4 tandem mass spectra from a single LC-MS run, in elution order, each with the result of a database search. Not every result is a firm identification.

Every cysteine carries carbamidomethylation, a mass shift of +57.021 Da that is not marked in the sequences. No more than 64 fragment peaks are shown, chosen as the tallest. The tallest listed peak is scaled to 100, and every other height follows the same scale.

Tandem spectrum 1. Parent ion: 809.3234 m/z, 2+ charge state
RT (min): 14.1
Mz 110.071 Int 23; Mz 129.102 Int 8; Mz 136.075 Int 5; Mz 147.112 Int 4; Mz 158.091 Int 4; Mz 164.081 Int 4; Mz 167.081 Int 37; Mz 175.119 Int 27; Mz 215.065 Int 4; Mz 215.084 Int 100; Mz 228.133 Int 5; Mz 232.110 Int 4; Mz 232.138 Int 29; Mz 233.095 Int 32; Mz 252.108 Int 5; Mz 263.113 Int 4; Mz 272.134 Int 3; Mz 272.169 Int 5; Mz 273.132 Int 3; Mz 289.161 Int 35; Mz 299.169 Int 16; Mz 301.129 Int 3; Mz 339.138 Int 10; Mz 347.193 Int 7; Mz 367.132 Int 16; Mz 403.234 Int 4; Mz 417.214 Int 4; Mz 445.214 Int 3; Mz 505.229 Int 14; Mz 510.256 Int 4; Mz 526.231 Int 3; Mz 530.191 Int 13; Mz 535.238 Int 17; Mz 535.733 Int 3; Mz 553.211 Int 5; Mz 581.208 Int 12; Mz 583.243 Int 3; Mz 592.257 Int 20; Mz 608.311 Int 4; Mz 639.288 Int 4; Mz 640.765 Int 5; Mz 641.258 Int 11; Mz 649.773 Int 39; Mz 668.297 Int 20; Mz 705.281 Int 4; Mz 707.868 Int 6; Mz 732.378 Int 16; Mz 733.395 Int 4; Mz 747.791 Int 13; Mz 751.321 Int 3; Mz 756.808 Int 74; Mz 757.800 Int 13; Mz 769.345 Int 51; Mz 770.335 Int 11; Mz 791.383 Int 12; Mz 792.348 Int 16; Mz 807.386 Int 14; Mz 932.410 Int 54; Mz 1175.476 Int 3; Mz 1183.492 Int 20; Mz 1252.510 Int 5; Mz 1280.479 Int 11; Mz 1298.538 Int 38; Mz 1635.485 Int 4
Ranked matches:
- [Acetyl]-MM[Oxidation]NGGHYTYSENR	0.60
- [Acetyl]-M[Oxidation]MNGGHYTYSENR	0.35
The fragments leave the site open.
Ions assigned (top candidate):
Mz 110.071 Int 23 (immonium H); Mz 129.102 Int 8 (none); Mz 136.075 Int 5 (immonium Y); Mz 147.112 Int 4 (none); Mz 158.091 Int 4 (y1-NH3); Mz 164.081 Int 4 (none); Mz 167.081 Int 37 (none); Mz 175.119 Int 27 (y1); Mz 215.065 Int 4 (none); Mz 215.084 Int 100 (none); Mz 228.133 Int 5 (none); Mz 232.110 Int 4 (none); Mz 232.138 Int 29 (none); Mz 233.095 Int 32 (none); Mz 252.108 Int 5 (int(GGH)); Mz 263.113 Int 4 (none); Mz 272.134 Int 3 (y2-NH3); Mz 272.169 Int 5 (none); Mz 273.132 Int 3 (none); Mz 289.161 Int 35 (y2); Mz 299.169 Int 16 (none); Mz 301.129 Int 3 (none); Mz 339.138 Int 10 (none); Mz 347.193 Int 7 (none); Mz 367.132 Int 16 (none); Mz 403.234 Int 4 (none); Mz 417.214 Int 4 (none); Mz 445.214 Int 3 (none); Mz 505.229 Int 14 (y4); Mz 510.256 Int 4 (none); Mz 526.231 Int 3 (y8-H2O(2+)); Mz 530.191 Int 13 (none); Mz 535.238 Int 17 (y8(2+)); Mz 535.733 Int 3 (none); Mz 553.211 Int 5 (none); Mz 581.208 Int 12 (none); Mz 583.243 Int 3 (none); Mz 592.257 Int 20 (y10(2+)); Mz 608.311 Int 4 (none); Mz 639.288 Int 4 (none); Mz 640.765 Int 5 (y11-NH3(2+)); Mz 641.258 Int 11 (none); Mz 649.773 Int 39 (none); Mz 668.297 Int 20 (y5); Mz 705.281 Int 4 (none); Mz 707.868 Int 6 (none); Mz 732.378 Int 16 (none); Mz 733.395 Int 4 (none); Mz 747.791 Int 13 (none); Mz 751.321 Int 3 (none); Mz 756.808 Int 74 (none); Mz 757.800 Int 13 (none); Mz 769.345 Int 51 (y6); Mz 770.335 Int 11 (none); Mz 791.383 Int 12 (none); Mz 792.348 Int 16 (none); Mz 807.386 Int 14 (none); Mz 932.410 Int 54 (y7); Mz 1175.476 Int 3 (none); Mz 1183.492 Int 20 (y10); Mz 1252.510 Int 5 (none); Mz 1280.479 Int 11 (none); Mz 1298.538 Int 38 (none); Mz 1635.485 Int 4 (none)

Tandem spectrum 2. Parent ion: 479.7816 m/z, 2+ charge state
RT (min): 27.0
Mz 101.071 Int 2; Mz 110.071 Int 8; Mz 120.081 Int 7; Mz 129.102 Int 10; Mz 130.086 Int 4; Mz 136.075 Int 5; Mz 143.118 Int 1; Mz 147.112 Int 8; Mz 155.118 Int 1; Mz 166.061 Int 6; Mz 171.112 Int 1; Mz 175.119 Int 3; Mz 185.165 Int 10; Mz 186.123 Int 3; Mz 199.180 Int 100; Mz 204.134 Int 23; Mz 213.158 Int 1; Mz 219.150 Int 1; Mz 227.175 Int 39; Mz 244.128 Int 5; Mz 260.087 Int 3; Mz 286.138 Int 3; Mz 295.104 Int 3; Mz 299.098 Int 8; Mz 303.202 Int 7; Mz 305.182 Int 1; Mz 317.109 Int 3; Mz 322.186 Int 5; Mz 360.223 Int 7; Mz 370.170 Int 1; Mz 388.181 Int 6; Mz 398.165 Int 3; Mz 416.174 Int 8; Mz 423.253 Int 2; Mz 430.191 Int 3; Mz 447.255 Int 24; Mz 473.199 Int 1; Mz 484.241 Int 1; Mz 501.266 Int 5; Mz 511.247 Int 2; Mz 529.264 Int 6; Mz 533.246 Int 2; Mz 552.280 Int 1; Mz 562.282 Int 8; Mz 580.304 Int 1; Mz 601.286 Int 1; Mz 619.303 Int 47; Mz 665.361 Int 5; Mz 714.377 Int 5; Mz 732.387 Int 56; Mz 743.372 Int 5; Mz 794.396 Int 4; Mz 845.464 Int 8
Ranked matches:
- IILGDSGVGK	0.50
- LLIGDSGVGK	0.25
- LIIGDSGVGK	0.25
Leucine and isoleucine cannot be told apart here.
Ions assigned (top candidate):
Mz 101.071 Int 2 (none); Mz 110.071 Int 8 (none); Mz 120.081 Int 7 (none); Mz 129.102 Int 10 (y1-H2O); Mz 130.086 Int 4 (y1-NH3); Mz 136.075 Int 5 (none); Mz 143.118 Int 1 (int(LG-CO)); Mz 147.112 Int 8 (y1); Mz 155.118 Int 1 (none); Mz 166.061 Int 6 (none); Mz 171.112 Int 1 (int(LG)); Mz 175.119 Int 3 (none); Mz 185.165 Int 10 (none); Mz 186.123 Int 3 (y2-H2O); Mz 199.180 Int 100 (a2); Mz 204.134 Int 23 (y2); Mz 213.158 Int 1 (none); Mz 219.150 Int 1 (none); Mz 227.175 Int 39 (b2); Mz 244.128 Int 5 (int(SGV)); Mz 260.087 Int 3 (int(GDS)); Mz 286.138 Int 3 (int(LGD)); Mz 295.104 Int 3 (none); Mz 299.098 Int 8 (none); Mz 303.202 Int 7 (y3); Mz 305.182 Int 1 (none); Mz 317.109 Int 3 (int(GDSG)); Mz 322.186 Int 5 (none); Mz 360.223 Int 7 (y4); Mz 370.170 Int 1 (none); Mz 388.181 Int 6 (none); Mz 398.165 Int 3 (none); Mz 416.174 Int 8 (none); Mz 423.253 Int 2 (none); Mz 430.191 Int 3 (none); Mz 447.255 Int 24 (y5); Mz 473.199 Int 1 (none); Mz 484.241 Int 1 (none); Mz 501.266 Int 5 (none); Mz 511.247 Int 2 (none); Mz 529.264 Int 6 (none); Mz 533.246 Int 2 (none); Mz 552.280 Int 1 (none); Mz 562.282 Int 8 (y6); Mz 580.304 Int 1 (none); Mz 601.286 Int 1 (none); Mz 619.303 Int 47 (y7); Mz 665.361 Int 5 (none); Mz 714.377 Int 5 (y8-H2O); Mz 732.387 Int 56 (y8); Mz 743.372 Int 5 (none); Mz 794.396 Int 4 (none); Mz 845.464 Int 8 (y9)

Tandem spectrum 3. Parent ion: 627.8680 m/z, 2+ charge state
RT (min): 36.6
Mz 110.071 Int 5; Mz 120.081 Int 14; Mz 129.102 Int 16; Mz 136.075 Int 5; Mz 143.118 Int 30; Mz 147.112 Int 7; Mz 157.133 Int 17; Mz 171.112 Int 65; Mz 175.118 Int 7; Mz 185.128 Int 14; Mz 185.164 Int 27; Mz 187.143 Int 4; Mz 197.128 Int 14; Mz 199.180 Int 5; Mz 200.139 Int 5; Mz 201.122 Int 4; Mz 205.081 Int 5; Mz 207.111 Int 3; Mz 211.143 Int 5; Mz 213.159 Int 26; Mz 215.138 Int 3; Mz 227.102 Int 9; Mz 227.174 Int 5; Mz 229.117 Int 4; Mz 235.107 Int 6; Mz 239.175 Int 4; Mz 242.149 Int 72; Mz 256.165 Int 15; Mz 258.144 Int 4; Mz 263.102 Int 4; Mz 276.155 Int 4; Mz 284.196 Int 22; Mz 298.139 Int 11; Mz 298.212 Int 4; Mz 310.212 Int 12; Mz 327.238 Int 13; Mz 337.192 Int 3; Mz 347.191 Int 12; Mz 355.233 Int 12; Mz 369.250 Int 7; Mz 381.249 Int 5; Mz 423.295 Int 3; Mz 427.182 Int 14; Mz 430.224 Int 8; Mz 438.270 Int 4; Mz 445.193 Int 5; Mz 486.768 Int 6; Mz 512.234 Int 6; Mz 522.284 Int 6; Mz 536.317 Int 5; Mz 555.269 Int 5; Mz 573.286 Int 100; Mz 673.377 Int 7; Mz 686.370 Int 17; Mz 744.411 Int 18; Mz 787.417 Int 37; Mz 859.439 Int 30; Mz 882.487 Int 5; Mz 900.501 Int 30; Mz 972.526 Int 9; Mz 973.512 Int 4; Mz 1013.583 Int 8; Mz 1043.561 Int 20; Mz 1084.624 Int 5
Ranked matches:
- VAALLTIPEAEK	0.99
Elemental formula: C57H99N13O18
Error: -1.3 ppm
Ions assigned:
Mz 110.071 Int 5 (none); Mz 120.081 Int 14 (none); Mz 129.102 Int 16 (y1-H2O); Mz 136.075 Int 5 (none); Mz 143.118 Int 30 (a2); Mz 147.112 Int 7 (y1); Mz 157.133 Int 17 (int(AL-CO)); Mz 171.112 Int 65 (b2); Mz 175.118 Int 7 (none); Mz 185.128 Int 14 (int(AL)); Mz 185.164 Int 27 (none); Mz 187.143 Int 4 (int(LT-CO)); Mz 197.128 Int 14 (int(LT-H2O)); Mz 199.180 Int 5 (int(LL-CO)); Mz 200.139 Int 5 (none); Mz 201.122 Int 4 (none); Mz 205.081 Int 5 (none); Mz 207.111 Int 3 (none); Mz 211.143 Int 5 (int(IP)); Mz 213.159 Int 26 (none); Mz 215.138 Int 3 (int(LT)); Mz 227.102 Int 9 (int(PE)); Mz 227.174 Int 5 (int(LL)); Mz 229.117 Int 4 (none); Mz 235.107 Int 6 (none); Mz 239.175 Int 4 (none); Mz 242.149 Int 72 (b3); Mz 256.165 Int 15 (int(AAL)); Mz 258.144 Int 4 (y2-H2O); Mz 263.102 Int 4 (none); Mz 276.155 Int 4 (y2); Mz 284.196 Int 22 (none); Mz 298.139 Int 11 (int(PEA)); Mz 298.212 Int 4 (int(ALL)); Mz 310.212 Int 12 (none); Mz 327.238 Int 13 (a4); Mz 337.192 Int 3 (none); Mz 347.191 Int 12 (y3); Mz 355.233 Int 12 (b4); Mz 369.250 Int 7 (int(AALL)); Mz 381.249 Int 5 (none); Mz 423.295 Int 3 (none); Mz 427.182 Int 14 (int(PEAE)); Mz 430.224 Int 8 (none); Mz 438.270 Int 4 (none); Mz 445.193 Int 5 (none); Mz 486.768 Int 6 (none); Mz 512.234 Int 6 (none); Mz 522.284 Int 6 (none); Mz 536.317 Int 5 (none); Mz 555.269 Int 5 (none); Mz 573.286 Int 100 (y5); Mz 673.377 Int 7 (none); Mz 686.370 Int 17 (y6); Mz 744.411 Int 18 (none); Mz 787.417 Int 37 (y7); Mz 859.439 Int 30 (none); Mz 882.487 Int 5 (y8-H2O); Mz 900.501 Int 30 (y8); Mz 972.526 Int 9 (none); Mz 973.512 Int 4 (none); Mz 1013.583 Int 8 (y9); Mz 1043.561 Int 20 (none); Mz 1084.624 Int 5 (y10)

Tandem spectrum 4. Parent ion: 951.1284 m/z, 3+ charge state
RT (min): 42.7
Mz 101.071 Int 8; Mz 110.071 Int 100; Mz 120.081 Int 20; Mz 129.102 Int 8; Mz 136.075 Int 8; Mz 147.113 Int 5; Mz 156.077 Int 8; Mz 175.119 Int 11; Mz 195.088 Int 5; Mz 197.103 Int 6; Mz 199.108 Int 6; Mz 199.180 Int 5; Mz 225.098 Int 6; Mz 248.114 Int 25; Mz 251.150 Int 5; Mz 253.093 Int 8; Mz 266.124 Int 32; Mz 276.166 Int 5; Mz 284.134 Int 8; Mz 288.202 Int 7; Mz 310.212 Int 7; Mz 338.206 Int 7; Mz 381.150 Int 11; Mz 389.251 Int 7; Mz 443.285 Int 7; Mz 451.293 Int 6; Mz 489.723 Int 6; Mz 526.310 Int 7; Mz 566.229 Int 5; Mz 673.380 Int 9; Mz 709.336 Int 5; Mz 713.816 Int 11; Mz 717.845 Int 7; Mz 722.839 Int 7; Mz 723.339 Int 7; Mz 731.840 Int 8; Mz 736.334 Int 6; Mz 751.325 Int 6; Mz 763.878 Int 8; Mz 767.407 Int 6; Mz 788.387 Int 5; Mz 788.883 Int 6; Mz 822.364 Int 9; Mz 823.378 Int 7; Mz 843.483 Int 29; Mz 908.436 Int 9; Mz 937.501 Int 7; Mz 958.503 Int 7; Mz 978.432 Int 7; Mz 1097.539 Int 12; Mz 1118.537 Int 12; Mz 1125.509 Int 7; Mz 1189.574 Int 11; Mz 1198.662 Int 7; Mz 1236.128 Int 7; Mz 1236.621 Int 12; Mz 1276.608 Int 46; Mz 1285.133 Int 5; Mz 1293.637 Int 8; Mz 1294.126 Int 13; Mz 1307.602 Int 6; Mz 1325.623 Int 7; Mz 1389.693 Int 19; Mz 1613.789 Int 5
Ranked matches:
- GAHN[Deamidated]GQGLGNAFLSHISACDGIFHLTR	0.95
Elemental formula: C123H187N39O38S
Error: +0.5 ppm
Ions assigned:
Mz 101.071 Int 8 (a2); Mz 110.071 Int 100 (immonium H); Mz 120.081 Int 20 (immonium F); Mz 129.102 Int 8 (none); Mz 136.075 Int 8 (none); Mz 147.113 Int 5 (none); Mz 156.077 Int 8 (none); Mz 175.119 Int 11 (y1); Mz 195.088 Int 5 (none); Mz 197.103 Int 6 (int(SH-CO)); Mz 199.108 Int 6 (none); Mz 199.180 Int 5 (none); Mz 225.098 Int 6 (int(SH)); Mz 248.114 Int 25 (b3-H2O); Mz 251.150 Int 5 (int(HI)); Mz 253.093 Int 8 (int(HN[Deamidated])); Mz 266.124 Int 32 (b3); Mz 276.166 Int 5 (y2); Mz 284.134 Int 8 (none); Mz 288.202 Int 7 (none); Mz 310.212 Int 7 (none); Mz 338.206 Int 7 (none); Mz 381.150 Int 11 (b4); Mz 389.251 Int 7 (y3); Mz 443.285 Int 7 (none); Mz 451.293 Int 6 (none); Mz 489.723 Int 6 (b11(2+)); Mz 526.310 Int 7 (y4); Mz 566.229 Int 5 (b6); Mz 673.380 Int 9 (y5); Mz 709.336 Int 5 (none); Mz 713.816 Int 11 (none); Mz 717.845 Int 7 (none); Mz 722.839 Int 7 (b15-H2O(2+)); Mz 723.339 Int 7 (b15-NH3(2+)); Mz 731.840 Int 8 (b15(2+)); Mz 736.334 Int 6 (b8); Mz 751.325 Int 6 (none); Mz 763.878 Int 8 (y13(2+)); Mz 767.407 Int 6 (none); Mz 788.387 Int 5 (b16(2+)); Mz 788.883 Int 6 (b16(2+) isotope); Mz 822.364 Int 9 (none); Mz 823.378 Int 7 (b17-NH3(2+)); Mz 843.483 Int 29 (y7); Mz 908.436 Int 9 (y25(3+)); Mz 937.501 Int 7 (none); Mz 958.503 Int 7 (y8); Mz 978.432 Int 7 (b11); Mz 1097.539 Int 12 (none); Mz 1118.537 Int 12 (y9); Mz 1125.509 Int 7 (b12); Mz 1189.574 Int 11 (y10); Mz 1198.662 Int 7 (none); Mz 1236.128 Int 7 (y23(2+)); Mz 1236.621 Int 12 (y23(2+) isotope); Mz 1276.608 Int 46 (y11); Mz 1285.133 Int 5 (y24-NH3(2+)); Mz 1293.637 Int 8 (y24(2+)); Mz 1294.126 Int 13 (none); Mz 1307.602 Int 6 (b14-H2O); Mz 1325.623 Int 7 (b14); Mz 1389.693 Int 19 (y12); Mz 1613.789 Int 5 (y14)

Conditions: Species sampled: Homo sapiens. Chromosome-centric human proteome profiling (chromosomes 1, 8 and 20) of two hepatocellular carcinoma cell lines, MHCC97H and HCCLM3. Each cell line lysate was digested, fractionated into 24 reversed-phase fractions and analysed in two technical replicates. Conditions of this sample: run type: fraction series; strain: MHCC97H; material: cells; health: hepatocellular carcinoma; method: Q Exactive, data-dependent LC-MS/MS. MS/MS fragmentation: HCD.